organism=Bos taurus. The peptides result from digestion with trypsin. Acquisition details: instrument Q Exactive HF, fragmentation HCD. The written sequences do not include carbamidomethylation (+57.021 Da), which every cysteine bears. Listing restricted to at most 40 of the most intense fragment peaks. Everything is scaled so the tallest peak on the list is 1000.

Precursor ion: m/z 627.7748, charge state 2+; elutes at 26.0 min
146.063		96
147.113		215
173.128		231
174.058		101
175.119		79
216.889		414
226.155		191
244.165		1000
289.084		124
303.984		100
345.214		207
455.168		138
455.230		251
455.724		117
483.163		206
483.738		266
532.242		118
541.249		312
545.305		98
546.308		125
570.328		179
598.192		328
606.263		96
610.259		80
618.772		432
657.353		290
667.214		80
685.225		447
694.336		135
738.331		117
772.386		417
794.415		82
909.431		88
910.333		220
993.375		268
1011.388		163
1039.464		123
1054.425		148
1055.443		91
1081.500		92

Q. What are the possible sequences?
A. [+42.0106]-MDGHDSPQTPK (high)

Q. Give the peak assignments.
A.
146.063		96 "a1"
147.113		215 "y1"
173.128		231 "n/a"
174.058		101 "b1"
175.119		79 "n/a"
216.889		414 "n/a"
226.155		191 "y2-H2O"
244.165		1000 "y2"
289.084		124 "b2"
303.984		100 "n/a"
345.214		207 "y3"
455.168		138 "a4"
455.230		251 "y8++"
455.724		117 "n/a"
483.163		206 "b4"
483.738		266 "y9++"
532.242		118 "y10-H2O++"
541.249		312 "y10++"
545.305		98 "n/a"
546.308		125 "n/a"
570.328		179 "y5"
598.192		328 "b5"
606.263		96 "n/a"
610.259		80 "n/a"
618.772		432 "p-H2O++"
657.353		290 "y6"
667.214		80 "b6-H2O"
685.225		447 "b6"
694.336		135 "n/a"
738.331		117 "n/a"
772.386		417 "y7"
794.415		82 "n/a"
909.431		88 "y8"
910.333		220 "b8"
993.375		268 "b9-H2O"
1011.388		163 "b9"
1039.464		123 "n/a"
1054.425		148 "n/a"
1055.443		91 "n/a"
1081.500		92 "y10"

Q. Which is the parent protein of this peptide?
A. ATP-dependent 6-phosphofructokinase (PFKP, E1BCW3), residues 119 to 129.

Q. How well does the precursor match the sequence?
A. The deviation from the calculated m/z of 627.7746 is +0.3 ppm.